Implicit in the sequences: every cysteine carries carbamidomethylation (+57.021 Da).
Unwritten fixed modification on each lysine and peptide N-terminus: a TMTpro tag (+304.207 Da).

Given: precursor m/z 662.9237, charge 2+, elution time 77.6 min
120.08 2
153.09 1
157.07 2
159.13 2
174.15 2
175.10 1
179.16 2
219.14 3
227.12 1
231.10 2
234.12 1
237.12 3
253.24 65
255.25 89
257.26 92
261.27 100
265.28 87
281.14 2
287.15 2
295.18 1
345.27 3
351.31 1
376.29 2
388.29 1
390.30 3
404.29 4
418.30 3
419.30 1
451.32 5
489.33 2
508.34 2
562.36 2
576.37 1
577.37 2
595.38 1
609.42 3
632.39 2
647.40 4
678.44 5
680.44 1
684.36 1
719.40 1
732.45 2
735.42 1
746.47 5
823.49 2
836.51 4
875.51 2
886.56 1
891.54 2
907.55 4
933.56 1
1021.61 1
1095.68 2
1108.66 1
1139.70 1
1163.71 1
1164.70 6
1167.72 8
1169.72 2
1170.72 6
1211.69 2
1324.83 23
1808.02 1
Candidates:
- IASAVQK	high
Modifications: only the fixed ones; Formula: C47[13C]14H107N11[15N]4O16; Calculated mass: 1323.8371 Da; Intensity explained: 7%; Backbone bonds with an ion: 6 of 6; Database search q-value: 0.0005; Observed mass: 1323.833 Da; Order not shown by the fragments: none
Assignments:
y1 +K	451.32
y3 +VQ	678.44
y5 +SA	836.51
y6 +A	907.55
b1 +I	418.30
b2 +A	489.33
b3 +S	576.37
b4 +A	647.40
b5 +V	746.47
y2-NH3	562.36
y4-NH3	732.45
a1	390.30

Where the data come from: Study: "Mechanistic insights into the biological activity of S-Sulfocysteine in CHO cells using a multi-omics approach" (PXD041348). Species sampled: Cricetulus griseus. Conditions of this sample: run type: fraction series; strain: CHO-K1 GS; material: cells; extract: tryptic peptides, high pH reversed-phase fraction; fraction: fraction 4. Enzyme used for proteolysis: trypsin. Mass spectrometer used: timsTOF Pro.